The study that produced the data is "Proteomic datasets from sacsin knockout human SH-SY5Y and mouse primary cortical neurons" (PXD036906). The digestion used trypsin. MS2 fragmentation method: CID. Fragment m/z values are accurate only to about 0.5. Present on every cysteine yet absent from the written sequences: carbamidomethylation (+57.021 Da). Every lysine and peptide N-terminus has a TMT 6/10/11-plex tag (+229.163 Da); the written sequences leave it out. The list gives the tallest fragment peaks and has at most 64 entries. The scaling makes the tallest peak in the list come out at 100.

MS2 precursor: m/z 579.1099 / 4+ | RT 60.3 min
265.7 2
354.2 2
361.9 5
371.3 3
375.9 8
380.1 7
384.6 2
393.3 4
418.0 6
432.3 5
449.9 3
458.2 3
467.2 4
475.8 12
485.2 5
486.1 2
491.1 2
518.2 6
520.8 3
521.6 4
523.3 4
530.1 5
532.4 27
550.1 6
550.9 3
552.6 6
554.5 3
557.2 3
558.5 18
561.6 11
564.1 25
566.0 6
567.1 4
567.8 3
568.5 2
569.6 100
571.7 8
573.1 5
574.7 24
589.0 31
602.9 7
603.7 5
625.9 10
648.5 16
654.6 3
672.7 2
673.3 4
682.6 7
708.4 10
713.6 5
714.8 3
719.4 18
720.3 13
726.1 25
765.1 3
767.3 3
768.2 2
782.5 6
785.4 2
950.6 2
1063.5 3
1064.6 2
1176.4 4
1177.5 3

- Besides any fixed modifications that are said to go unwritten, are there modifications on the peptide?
  No modifications to list.

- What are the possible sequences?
  RYNSLSILPAALGKPVR
Confidence: 99%

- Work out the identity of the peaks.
  y3-NH3+: 354.2
y3+: 371.3
b6++: 475.8
b7++ or b2-NH3+: 532.4
y9++: 569.6
precursor-H2O++++: 574.7
b8++: 589.0
y10++: 625.9
b14+++: 648.5
y11++: 682.6
b11++: 708.4
y12++: 726.1
b12++: 765.1
y13++: 782.5
y5+: 785.4
b6+: 950.6
b7+: 1063.5
b7+ 13C: 1064.6

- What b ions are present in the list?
  b6, b7, b8, b11, b12 and b14.

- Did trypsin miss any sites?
  1, on the C-terminal side of R1.